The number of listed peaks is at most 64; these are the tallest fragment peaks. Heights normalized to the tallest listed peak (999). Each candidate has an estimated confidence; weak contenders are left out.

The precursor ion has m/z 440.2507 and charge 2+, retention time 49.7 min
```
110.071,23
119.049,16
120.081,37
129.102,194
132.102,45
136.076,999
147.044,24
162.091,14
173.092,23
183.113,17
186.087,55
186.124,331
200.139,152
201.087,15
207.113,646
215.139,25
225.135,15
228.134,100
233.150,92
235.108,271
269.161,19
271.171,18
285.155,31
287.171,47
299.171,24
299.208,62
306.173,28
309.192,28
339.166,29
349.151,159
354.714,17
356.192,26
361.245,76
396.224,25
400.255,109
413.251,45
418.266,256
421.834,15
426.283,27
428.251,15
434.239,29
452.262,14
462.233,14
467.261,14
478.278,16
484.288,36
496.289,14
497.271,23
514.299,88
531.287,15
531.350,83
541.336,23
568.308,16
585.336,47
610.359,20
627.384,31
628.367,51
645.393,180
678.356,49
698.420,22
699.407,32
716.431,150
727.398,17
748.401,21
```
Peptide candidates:
* YANIGKTL - 99%
PTMs: none | Source protein: Regulator of microtubule dynamics protein 2 (RMDN2, Q96LZ7) | Residues: 240-247 | Organism: Homo sapiens | Measured neutral mass: 878.487 Da | Order not shown by the fragments: none
Peak identities: y1 = 132.10, imm(Y) = 136.08, int. AN = 186.09, int. GK = 186.12, int. NI-CO = 200.14, a2 = 207.11, y2-H2O = 215.14, int. NI = 228.13, y2 = 233.15, b2 = 235.11, int. GKT-H2O = 269.16, int. NIG = 285.16, int. GKT = 287.17, int. ANI = 299.17, int. IGK = 299.21, b3 = 349.15, int. ANIG = 356.19, y3 = 361.25, y4-H2O = 400.26, int. NIGK = 413.25, y4 = 418.27, a4 = 434.24, b4 = 462.23, y5 = 531.35, y6-H2O = 627.38, y6-NH3 = 628.37, y6 = 645.39, y7-H2O = 698.42, y7-NH3 = 699.41, y7 = 716.43, b7 = 748.40

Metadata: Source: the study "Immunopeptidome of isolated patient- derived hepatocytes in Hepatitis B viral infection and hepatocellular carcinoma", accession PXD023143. This sample is of Homo sapiens origin. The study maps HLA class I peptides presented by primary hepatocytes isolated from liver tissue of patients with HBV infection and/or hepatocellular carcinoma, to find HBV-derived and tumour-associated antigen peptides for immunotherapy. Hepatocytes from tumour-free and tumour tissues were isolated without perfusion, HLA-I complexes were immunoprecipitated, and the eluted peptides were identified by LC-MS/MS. Conditions of this sample: extract: HLA-I bound peptides (immunoprecipitation). Keep in mind that nobody digested this sample with a protease before measuring it. Fragmentation was carried out by HCD, with Orbitrap Fusion Lumos as the instrument.